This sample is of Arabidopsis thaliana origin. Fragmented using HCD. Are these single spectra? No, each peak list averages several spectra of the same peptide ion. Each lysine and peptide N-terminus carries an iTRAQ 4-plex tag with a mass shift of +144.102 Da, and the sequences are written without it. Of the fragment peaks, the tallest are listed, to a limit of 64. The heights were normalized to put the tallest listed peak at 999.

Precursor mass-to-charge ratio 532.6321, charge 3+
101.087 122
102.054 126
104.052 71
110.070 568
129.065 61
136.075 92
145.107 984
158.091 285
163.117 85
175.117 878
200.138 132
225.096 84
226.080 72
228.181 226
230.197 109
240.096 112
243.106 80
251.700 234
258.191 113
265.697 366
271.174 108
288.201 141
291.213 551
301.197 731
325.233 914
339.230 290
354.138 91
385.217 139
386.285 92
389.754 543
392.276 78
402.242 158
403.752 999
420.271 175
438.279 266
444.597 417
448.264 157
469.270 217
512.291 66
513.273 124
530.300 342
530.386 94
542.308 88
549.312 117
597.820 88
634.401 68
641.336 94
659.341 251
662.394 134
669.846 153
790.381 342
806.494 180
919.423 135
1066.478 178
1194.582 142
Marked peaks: 175.12 y1 +R, 288.20 y2 +L, 402.24 y3 +N, 530.30 y4 +Q, 659.34 y5 +E, 790.38 y6 +M, 919.42 y7 +E, 669.85 y9^2+ +KF, 258.19 b1 +I, 530.39 b2 +K, 265.70 b2^2+, 339.23 b3^2+ +F, 806.49 b4 +E, 403.75 b4^2+, 469.27 b5^2+ +M, 597.82 b7^2+ +EQ, 158.09 y1-17, 271.17 y2-17, 385.22 y3-17, 512.29 y4-18, 513.27 y4-17, 641.34 y5-18, 230.20 a1, 243.11 internal QN, 392.28 internal KF-28, 420.27 internal KF, 549.31 internal KFE, 102.05 imm. E, 104.05 imm. M, 145.11 tag ion
Top hit: IKFEMEQNLR (very strong, 99%)
Modifications: only the fixed ones
Calculated monoisotopic mass: 1594.8745 Da
Intensity explained: 54%
Cleavages seen: 9 of 9